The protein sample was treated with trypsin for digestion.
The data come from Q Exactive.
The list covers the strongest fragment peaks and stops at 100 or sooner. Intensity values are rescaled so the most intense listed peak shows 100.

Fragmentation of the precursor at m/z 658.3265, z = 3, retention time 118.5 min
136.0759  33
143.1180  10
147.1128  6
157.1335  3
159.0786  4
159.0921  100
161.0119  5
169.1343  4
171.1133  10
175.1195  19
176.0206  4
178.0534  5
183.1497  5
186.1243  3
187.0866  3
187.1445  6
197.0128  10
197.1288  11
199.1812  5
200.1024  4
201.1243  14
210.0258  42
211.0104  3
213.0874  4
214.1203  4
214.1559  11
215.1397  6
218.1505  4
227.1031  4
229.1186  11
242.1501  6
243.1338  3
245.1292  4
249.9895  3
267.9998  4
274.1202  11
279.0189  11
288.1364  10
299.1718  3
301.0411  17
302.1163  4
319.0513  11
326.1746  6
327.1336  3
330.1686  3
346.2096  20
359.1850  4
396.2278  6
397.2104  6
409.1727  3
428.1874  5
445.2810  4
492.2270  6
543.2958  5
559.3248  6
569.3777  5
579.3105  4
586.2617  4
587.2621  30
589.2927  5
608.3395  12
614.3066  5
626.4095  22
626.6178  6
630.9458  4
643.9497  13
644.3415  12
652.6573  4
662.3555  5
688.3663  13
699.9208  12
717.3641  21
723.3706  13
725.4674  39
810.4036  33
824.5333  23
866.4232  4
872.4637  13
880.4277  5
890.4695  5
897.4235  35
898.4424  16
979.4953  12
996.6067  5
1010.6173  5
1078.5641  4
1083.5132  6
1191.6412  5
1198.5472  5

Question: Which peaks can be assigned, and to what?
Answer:
* 147.1128 = y1 +K
* 218.1505 = y2 +A
* 346.2096 = y4 +GA
* 445.2810 = y5 +V
* 608.3395 = y6 +Y
* 723.3706 = y7 +D
* 810.4036 = y8 +S
* 897.4235 = y9 +S
* 1083.5132 = y10 +W
* 1198.5472 = y11 +D
* 866.4232 = y16(2+)
* 242.1501 = b2 +QL
* 662.3555 = b6
* 890.4695 = b8 +LD
* 201.1243 = y2-17
* 326.1746 = b3-17
* 396.2278 = b4-18
* 397.2104 = b4-17
* 543.2958 = b5-18
* 644.3415 = b6-18
* 872.4637 = b8-18
* 214.1559 = a2
* 652.6573 = precursor-17(3+)
* 187.1445 = internal LT-28
* 197.1288 = internal LT-18
* 200.1024 = internal GAA
* 215.1397 = internal LT
* 229.1186 = internal LD
* 274.1202 = internal WS
* 299.1718 = internal VGAA
* 302.1163 = internal DW
* 330.1686 = internal TLD
* 136.0759 = immonium Y
* 159.0921 = immonium W

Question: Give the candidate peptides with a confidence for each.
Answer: QLTAFTLDWSSDYVGAAK, probability 0.99
Looks chimeric with: ASFWVVGPLLAR/2 at m/z 658.38, with b2 159.0786, y1 175.1195, b4 492.2270, y5 569.3777, y7 725.4674, y8 824.5333, y9 1010.6173